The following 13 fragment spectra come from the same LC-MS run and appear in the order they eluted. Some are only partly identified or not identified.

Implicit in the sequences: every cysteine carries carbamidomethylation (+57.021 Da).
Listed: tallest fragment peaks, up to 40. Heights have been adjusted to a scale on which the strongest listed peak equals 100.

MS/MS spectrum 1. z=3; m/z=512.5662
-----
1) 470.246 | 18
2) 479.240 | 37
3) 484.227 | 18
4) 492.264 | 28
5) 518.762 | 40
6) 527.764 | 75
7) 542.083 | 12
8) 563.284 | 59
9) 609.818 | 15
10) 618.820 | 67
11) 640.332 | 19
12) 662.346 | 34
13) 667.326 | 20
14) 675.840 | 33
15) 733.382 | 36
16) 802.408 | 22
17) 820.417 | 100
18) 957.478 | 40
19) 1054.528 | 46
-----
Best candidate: SNS(ph)LPHSAVSNAGSK
Assignment confidence: 0.95
Runners-up: none found
Elemental formula: C59H99N20O26P; Cleavages seen: 6 of 14; Protein match: WD repeat-containing protein 20 (WDR20, Q8TBZ3); Neutral mass: 1534.677 Da
Explained peaks: [(820.417, "y9"), (527.764, "y11^2"), (618.820, "y13-98^2"), (563.284, "y6"), (1054.528, "y11"), (957.478, "y10"), (518.762, "y11-18^2"), (479.240, "y10^2"), (733.382, "y8"), (662.346, "y7"), (675.840, "y14-98^2"), (802.408, "y9-18")]

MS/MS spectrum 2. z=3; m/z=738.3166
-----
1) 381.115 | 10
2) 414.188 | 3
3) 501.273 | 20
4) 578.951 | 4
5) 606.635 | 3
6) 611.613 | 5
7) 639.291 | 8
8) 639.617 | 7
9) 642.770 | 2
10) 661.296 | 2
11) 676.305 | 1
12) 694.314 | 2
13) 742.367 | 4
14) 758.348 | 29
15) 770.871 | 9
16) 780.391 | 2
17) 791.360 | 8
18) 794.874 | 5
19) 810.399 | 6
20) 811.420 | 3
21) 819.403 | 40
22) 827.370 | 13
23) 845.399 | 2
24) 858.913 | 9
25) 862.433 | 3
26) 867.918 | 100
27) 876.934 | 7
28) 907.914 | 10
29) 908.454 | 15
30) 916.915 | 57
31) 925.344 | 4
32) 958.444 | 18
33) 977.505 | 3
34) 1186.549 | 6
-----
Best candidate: AQT(ph)PPGPSLSGSKS(ph)PCPQEK
Assignment confidence: 0.98
Runners-up: none found
Elemental formula: C86H143N25O37P2S; Cleavages seen: 7 of 19; Protein match: Serine/arginine repetitive matrix protein 2 (SRRM2, Q9UQ35); Neutral mass: 2211.928 Da
Explained peaks: [(867.918, "y17-98^2"), (916.915, "y17^2"), (819.403, "y16-98^2"), (758.348, "y6"), (501.273, "y4"), (958.444, "y18-98^2"), (827.370, "y7-98"), (381.115, "b3"), (907.914, "y17-18^2"), (770.871, "y15-98^2"), (791.360, "y14^2"), (1186.549, "y11-98"), (611.613, "y17^3"), (742.367, "y14-98^2"), (925.344, "y7"), (414.188, "y7-98^2"), (642.770, "y11^2"), (661.296, "y5")]

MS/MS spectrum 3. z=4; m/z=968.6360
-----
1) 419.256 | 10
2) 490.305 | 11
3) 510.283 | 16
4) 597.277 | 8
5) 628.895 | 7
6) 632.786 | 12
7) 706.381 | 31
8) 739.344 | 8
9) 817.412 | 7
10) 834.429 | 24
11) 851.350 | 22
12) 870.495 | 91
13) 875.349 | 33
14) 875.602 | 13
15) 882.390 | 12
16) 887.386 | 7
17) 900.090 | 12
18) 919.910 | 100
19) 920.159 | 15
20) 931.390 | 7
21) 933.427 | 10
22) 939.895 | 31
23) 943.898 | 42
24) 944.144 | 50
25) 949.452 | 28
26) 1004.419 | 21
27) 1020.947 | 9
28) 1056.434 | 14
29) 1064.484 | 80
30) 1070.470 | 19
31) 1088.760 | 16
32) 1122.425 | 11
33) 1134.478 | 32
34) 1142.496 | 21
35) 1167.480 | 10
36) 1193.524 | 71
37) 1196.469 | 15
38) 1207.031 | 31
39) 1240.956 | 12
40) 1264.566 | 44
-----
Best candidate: FKPHPSNMMS(ph)KLS(ph)SEDEEEDEAEDDQSEASGKK
Assignment confidence: 0.20
Runners-up: FKPHPSNMMS(ph)KLSS(ph)EDEEEDEAEDDQSEASGKK, probability 0.15; FKPHPS(ph)NMMSKLS(ph)SEDEEEDEAEDDQSEASGKK, probability 0.15; FKPHPSNMMSKLS(ph)S(ph)EDEEEDEAEDDQSEASGKK, probability 0.15; none of these, probability 0.35
Positional isomers that this scan does not fully resolve.
Neutral mass: 3870.515 Da
Explained peaks under the best match: [(1064.484, "y10"), (1193.524, "y11"), (944.144, "prec-98^4"), (1264.566, "y12"), (875.349, "y16-17^2"), (939.895, "b16-98^2"), (706.381, "y7"), (949.452, "y9"), (834.429, "y8"), (1004.419, "b17-98^2"), (1070.470, "b9"), (510.283, "b4"), (632.786, "y12^2"), (882.390, "b15-98^2"), (490.305, "y5"), (419.256, "y4"), (597.277, "y11^2"), (931.390, "b15^2"), (817.412, "y8-17")]

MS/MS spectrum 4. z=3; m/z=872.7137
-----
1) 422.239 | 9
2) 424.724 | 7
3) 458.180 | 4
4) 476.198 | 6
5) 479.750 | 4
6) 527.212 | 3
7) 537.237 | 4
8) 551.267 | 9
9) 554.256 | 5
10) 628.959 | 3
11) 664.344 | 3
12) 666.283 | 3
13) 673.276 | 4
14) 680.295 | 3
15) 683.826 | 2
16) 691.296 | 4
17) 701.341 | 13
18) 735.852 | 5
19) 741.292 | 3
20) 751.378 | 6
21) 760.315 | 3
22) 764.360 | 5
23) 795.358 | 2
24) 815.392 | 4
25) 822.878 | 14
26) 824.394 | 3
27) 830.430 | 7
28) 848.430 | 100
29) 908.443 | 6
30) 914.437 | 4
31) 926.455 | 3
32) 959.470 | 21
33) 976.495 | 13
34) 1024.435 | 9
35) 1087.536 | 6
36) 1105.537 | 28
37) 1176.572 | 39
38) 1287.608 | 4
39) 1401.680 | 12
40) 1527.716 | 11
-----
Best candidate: DTSATSQSVNGS(ph)PQAEQPSLESTSK
Assignment confidence: 0.98
Runners-up: none found
Elemental formula: C101H167N30O49P; Cleavages seen: 10 of 24; Protein match: Zinc finger C3HC-type protein 1 (ZC3HC1, Q86WB0); Neutral mass: 2615.119 Da
Explained peaks: [(848.430, "y8"), (1176.572, "y11"), (1105.537, "y10"), (959.470, "y9-17"), (701.341, "y13^2"), (976.495, "y9"), (1401.680, "y13"), (1527.716, "y15-98"), (551.267, "y5"), (424.724, "y8^2"), (830.430, "y8-18"), (751.378, "y7"), (476.198, "b5"), (1087.536, "y10-18"), (735.852, "y14-98^2"), (554.256, "internal PQAEQ"), (764.360, "y15-98^2"), (691.296, "b7"), (673.276, "b7-18"), (914.437, "y18-98^2"), (1287.608, "y12-17"), (458.180, "b5-18"), (479.750, "y9-18^2"), (664.344, "y6"), (760.315, "b8-18")]

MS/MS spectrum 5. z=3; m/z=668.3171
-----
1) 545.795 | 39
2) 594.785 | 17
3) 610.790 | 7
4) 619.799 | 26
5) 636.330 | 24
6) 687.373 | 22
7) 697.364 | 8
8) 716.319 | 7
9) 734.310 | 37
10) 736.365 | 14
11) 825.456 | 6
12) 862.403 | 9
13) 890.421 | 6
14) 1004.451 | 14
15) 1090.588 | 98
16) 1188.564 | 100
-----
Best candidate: SLDSEPSVPSAAKPPS(ph)PEK
Assignment confidence: 0.90
Runners-up: none found
Elemental formula: C83H136N21O34P; Cleavages seen: 4 of 18; Protein match: Pogo transposable element with ZNF domain (POGZ, Q7Z3K3); Neutral mass: 2001.929 Da
Explained peaks: [(1188.564, "y11"), (1090.588, "y11-98"), (545.795, "y11-98^2"), (734.310, "y6"), (636.330, "y6-98"), (687.373, "y14-98^2"), (594.785, "y11^2"), (736.365, "y14^2"), (862.403, "y7")]

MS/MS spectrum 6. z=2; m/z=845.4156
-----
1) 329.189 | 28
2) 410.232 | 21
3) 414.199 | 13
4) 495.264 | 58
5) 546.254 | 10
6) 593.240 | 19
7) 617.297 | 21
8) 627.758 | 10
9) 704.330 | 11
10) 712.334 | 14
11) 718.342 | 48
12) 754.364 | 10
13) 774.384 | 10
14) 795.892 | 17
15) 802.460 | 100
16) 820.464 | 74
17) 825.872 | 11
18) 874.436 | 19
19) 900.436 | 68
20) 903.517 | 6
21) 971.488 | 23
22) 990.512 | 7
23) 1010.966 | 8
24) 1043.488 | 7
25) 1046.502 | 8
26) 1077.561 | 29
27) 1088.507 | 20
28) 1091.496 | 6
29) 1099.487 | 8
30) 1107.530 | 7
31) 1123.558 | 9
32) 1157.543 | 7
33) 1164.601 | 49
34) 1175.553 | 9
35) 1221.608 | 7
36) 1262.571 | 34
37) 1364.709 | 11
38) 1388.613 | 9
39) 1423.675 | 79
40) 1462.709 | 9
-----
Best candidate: NLSLSSSTPPLPS(ph)PGR
Assignment confidence: 0.99
Runners-up: none found
Elemental formula: C69H117N20O27P; Cleavages seen: 7 of 15; Protein match: WAS/WASL-interacting protein family member 1 (WIPF1, O43516); Neutral mass: 1688.817 Da
Explained peaks: [(802.460, "y8-98"), (900.436, "y8"), (495.264, "y5-98"), (1164.601, "y12-98"), (1262.571, "y12"), (1077.561, "y11-98"), (329.189, "y3"), (410.232, "b4-18"), (1088.507, "y10"), (593.240, "y5"), (1364.709, "y14-98"), (1175.553, "y11"), (1462.709, "y14"), (1157.543, "y11-18"), (990.512, "y10-98"), (903.517, "y9-98")]

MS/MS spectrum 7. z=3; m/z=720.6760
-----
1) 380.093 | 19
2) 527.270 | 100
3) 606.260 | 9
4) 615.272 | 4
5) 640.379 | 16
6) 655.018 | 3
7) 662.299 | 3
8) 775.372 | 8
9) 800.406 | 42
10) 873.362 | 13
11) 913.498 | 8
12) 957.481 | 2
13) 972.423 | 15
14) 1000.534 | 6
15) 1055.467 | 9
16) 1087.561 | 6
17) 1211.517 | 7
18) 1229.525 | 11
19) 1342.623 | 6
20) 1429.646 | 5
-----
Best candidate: VDS(ph)PSHGLVTSSLCIPSPAR
Assignment confidence: 0.70
Runners-up: VDSPS(ph)HGLVTSSLCIPSPAR, probability 0.20
Positional isomers that this scan does not fully resolve.
Protein match: Death domain-associated protein 6 (DAXX, Q9UER7); Neutral mass: 2159.006 Da
Explained peaks under the best match: [(800.406, "y7"), (640.379, "y6"), (972.423, "b9"), (873.362, "b8"), (1229.525, "b12-18"), (1055.467, "b10-18"), (775.372, "b8-98"), (913.498, "y8"), (1342.623, "b13-18"), (1087.561, "y10"), (1000.534, "y9"), (615.272, "b12-18^2"), (662.299, "b7-98")]

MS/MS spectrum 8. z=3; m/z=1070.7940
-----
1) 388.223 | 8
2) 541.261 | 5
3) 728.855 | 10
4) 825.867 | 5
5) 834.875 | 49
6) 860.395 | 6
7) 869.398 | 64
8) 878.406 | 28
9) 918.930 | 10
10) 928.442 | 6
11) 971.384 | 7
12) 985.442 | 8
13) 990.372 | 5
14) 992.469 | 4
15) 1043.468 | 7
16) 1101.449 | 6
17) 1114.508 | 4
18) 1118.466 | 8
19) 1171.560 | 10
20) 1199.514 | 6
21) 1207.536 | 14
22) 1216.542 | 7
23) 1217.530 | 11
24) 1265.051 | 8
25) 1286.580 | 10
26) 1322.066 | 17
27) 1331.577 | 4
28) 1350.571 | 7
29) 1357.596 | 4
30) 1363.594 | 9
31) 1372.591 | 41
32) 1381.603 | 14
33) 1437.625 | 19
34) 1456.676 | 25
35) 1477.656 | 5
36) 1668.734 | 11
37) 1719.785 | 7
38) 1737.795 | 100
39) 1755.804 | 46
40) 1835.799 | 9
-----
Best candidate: ASPITNDGEDEFVPS(ph)DGLDKDEYTFSPGK
Assignment confidence: 0.98
Runners-up: none found
Elemental formula: C136H201N32O56P; Cleavages seen: 7 of 28; Protein match: DNA topoisomerase 2-beta (TOP2B, Q02880); Neutral mass: 3209.360 Da
Explained peaks: [(1737.795, "y16-98"), (869.398, "y16-98^2"), (1372.591, "y25-98^2"), (1456.676, "y13"), (1322.066, "y24-98^2"), (1207.536, "y22-98^2"), (728.855, "y13^2"), (1171.560, "y10"), (1286.580, "y11"), (918.930, "y17-98^2"), (1835.799, "y16"), (1265.051, "y23-98^2"), (388.223, "y4"), (1043.468, "y9"), (928.442, "y8"), (541.261, "internal PITND"), (1477.656, "y27-98^2"), (1357.596, "b13-18"), (992.469, "y18-98^2"), (1114.508, "y20-98^2")]

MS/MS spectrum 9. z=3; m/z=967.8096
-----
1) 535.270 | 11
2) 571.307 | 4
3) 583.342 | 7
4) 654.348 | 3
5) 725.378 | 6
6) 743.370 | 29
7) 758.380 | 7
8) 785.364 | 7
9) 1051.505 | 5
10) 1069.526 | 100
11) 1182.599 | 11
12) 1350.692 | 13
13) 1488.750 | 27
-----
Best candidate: TAPTSTIAPGVVMASS(ph)PALPTQPAEEAAR
Assignment confidence: 0.25
Runners-up: TAPTS(ph)TIAPGVVMASSPALPTQPAEEAAR, probability 0.10; TAPTSTIAPGVVMAS(ph)SPALPTQPAEEAAR, probability 0.05; TAPTST(ph)IAPGVVMASSPALPTQPAEEAAR, probability 0.05; none of these, probability 0.55
Positional isomers that this scan does not fully resolve.
Neutral mass: 2900.407 Da
Explained peaks under the best match: [(1069.526, "y10"), (743.370, "y7"), (1350.692, "y13"), (535.270, "y10^2"), (1182.599, "y11"), (725.378, "b8-18"), (1051.505, "y10-18"), (571.307, "internal PTSTIA"), (654.348, "b7-18")]

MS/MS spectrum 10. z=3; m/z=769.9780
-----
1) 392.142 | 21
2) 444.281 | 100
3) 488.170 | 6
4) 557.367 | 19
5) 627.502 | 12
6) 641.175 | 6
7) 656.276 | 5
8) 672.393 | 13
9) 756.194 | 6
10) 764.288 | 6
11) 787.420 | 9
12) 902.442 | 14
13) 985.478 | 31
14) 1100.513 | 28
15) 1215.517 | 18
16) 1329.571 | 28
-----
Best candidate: GGEFDEFVNDDT(ph)DDDLPISK
Assignment confidence: 0.90
Runners-up: none found
Elemental formula: C95H139N22O43P; Cleavages seen: 5 of 19; Protein match: RNA polymerase-associated protein CTR9 homolog (CTR9, Q6PD62); Neutral mass: 2306.912 Da
Explained peaks: [(444.281, "y4"), (985.478, "y9-98"), (1100.513, "y10-98"), (1329.571, "y12-98"), (557.367, "y5"), (902.442, "y8"), (672.393, "y6"), (787.420, "y7")]

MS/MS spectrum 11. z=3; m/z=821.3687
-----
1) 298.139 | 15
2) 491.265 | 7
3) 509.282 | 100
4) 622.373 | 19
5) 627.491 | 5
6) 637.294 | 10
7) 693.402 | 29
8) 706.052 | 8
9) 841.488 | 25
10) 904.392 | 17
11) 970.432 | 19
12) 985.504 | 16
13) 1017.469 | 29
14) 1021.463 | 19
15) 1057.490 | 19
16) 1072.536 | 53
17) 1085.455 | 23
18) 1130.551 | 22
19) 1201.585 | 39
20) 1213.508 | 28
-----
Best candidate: LSIFDANES(ph)GFESYEALPQHK
Assignment confidence: 0.50
Runners-up: LS(ph)IFDANESGFESYEALPQHK, probability 0.40
Positional isomers that this scan does not fully resolve.
Protein match: DNA (cytosine-5)-methyltransferase 1 (DNMT1, P26358); Neutral mass: 2461.084 Da
Explained peaks under the best match: [(509.282, "y4"), (1072.536, "y9"), (1201.585, "y10"), (693.402, "y6"), (622.373, "y5"), (985.504, "y8")]
Looks chimeric with: DSLLQDGEFSM(ox)DLR [z=2] - y5 637.294, y8 970.432, y9 1085.455, y10 1213.508

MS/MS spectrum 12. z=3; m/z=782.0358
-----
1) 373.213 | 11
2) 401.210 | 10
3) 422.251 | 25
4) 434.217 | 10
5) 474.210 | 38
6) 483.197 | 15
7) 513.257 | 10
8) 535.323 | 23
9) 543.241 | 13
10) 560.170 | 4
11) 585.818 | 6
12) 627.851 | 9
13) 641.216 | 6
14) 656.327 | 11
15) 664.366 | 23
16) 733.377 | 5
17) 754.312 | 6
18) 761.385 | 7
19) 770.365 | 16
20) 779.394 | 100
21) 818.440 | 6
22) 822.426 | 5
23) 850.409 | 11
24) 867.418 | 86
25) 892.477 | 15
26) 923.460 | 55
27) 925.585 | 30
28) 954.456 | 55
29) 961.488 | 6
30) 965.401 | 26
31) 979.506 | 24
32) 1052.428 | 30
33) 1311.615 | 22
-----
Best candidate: ETAVPGPLGIEDISPNLS(ph)PDDK
Assignment confidence: 0.90
Runners-up: none found
Elemental formula: C98H159N24O40P; Cleavages seen: 7 of 21; Protein match: TP53-binding protein 1 (TP53BP1, Q12888); Neutral mass: 2343.086 Da
Explained peaks: [(867.418, "y8-98"), (923.460, "y18-98^2"), (954.456, "y9-98"), (474.210, "y4"), (1052.428, "y9"), (965.401, "y8"), (535.323, "internal PGPLGI"), (1311.615, "y12-98"), (770.365, "y7-98"), (483.197, "y8^2"), (543.241, "y5-98"), (656.327, "y6-98"), (401.210, "b4"), (434.217, "y8-98^2"), (754.312, "y6"), (641.216, "y5"), (822.426, "b9")]

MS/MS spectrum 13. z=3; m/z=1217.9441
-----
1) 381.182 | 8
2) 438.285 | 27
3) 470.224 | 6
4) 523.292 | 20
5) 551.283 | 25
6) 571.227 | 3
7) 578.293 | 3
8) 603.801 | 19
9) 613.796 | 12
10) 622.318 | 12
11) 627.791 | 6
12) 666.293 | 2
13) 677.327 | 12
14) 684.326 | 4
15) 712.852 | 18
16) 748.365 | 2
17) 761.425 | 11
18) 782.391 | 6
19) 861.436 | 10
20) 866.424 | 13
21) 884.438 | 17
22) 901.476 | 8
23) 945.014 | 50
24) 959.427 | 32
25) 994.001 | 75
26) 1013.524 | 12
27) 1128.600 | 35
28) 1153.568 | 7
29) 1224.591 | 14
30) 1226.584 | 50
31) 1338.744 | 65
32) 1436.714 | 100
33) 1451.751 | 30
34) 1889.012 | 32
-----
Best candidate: TVLGPDTAEPATAEAAVAPPDAGLPLPGLPAEGS(ph)PPPK
Assignment confidence: 0.60
Runners-up: none of these, probability 0.40
Neutral mass: 3650.810 Da
Explained peaks: [(1436.714, "y14"), (994.001, "y20^2"), (1338.744, "y14-98"), (945.014, "y20-98^2"), (1226.584, "y12"), (1128.600, "y12-98"), (959.427, "y9"), (1889.012, "y20-98"), (551.283, "internal PPDAGL"), (884.438, "b9"), (866.424, "b9-18"), (613.796, "y12^2"), (861.436, "y9-98"), (1153.568, "b12"), (470.224, "internal PATAE")]

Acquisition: The sample under study is from Homo sapiens. Conditions of this sample: strain: P31/FUJ; material: acute myeloid leukaemia cell line cells; health: acute myeloid leukaemia; treatment: cytarabine; dose: 2 µM; time: 2 h; extract: phosphopeptide enrichment (TiO2). Peptides were generated by digestion with trypsin. Instrument | Q Exactive.